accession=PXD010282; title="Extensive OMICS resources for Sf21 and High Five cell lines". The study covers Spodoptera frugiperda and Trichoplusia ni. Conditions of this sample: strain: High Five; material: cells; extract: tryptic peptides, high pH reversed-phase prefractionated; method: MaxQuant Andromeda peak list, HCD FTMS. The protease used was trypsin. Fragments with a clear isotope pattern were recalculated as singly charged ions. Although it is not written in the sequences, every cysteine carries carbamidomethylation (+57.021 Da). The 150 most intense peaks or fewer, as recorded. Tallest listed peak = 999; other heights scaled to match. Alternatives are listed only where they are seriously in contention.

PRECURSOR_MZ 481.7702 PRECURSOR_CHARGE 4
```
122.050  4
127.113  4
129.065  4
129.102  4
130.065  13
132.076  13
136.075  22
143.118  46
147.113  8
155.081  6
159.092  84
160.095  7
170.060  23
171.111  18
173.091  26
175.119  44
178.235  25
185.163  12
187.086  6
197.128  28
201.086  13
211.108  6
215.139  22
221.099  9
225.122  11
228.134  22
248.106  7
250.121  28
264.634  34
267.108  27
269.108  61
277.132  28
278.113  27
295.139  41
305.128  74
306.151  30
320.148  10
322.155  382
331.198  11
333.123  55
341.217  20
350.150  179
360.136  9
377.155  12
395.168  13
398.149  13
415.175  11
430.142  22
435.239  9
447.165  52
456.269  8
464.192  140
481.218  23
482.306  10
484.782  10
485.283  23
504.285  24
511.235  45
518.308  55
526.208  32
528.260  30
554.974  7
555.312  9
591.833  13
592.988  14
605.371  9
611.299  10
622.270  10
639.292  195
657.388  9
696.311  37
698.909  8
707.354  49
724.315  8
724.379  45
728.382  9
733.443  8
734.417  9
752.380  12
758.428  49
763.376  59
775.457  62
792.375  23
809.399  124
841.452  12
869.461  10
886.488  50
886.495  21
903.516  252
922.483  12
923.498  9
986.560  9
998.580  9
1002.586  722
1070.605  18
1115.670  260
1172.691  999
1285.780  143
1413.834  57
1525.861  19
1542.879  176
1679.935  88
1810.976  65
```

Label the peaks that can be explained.
- int(LG-CO), 143.118
- int(LG), 171.111
- y1, 175.119
- int(PV), 197.128
- int(VQ), 228.134
- int(HE), 267.108
- int(MH), 269.108
- b5++, 320.148
- int(IVQ), 341.217
- int(HEQ-H2O), 377.155
- int(HEQ), 395.168
- int(MHE), 398.149
- int(VQTR), 485.283
- b4, 511.235
- y4, 518.308
- int(MHEQ), 526.208
- a5, 611.299
- b5-NH3, 622.270
- b5, 639.292
- y5-NH3, 657.388
- y12-NH3++, 698.909
- a6, 724.379
- b6, 752.380
- y6-NH3, 758.428
- y6, 775.457
- b7-NH3, 792.375
- b7, 809.399
- y7-NH3, 886.488
- y7, 903.516
- b8, 922.483
- y8, 1002.586
- y9, 1115.670
- y10, 1172.691
- y11, 1285.780
- y12, 1413.834
- y13-NH3, 1525.861
- y13, 1542.879
- y14, 1679.935
- y15, 1810.976

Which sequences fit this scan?
LMHEQLGIVQTRPVFR, confident, 99%

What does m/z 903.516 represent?
The m/z 903.516 peak is y7, meaning the last 7 residues (QTRPVFR), charge 1+.

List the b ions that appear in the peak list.
b4, b5, b6, b7 and b8.

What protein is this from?
Probable Ufm1-specific protease 2 (LOC113508396, A0A7E5X1Y1, Trichoplusia ni), residues 349 to 364.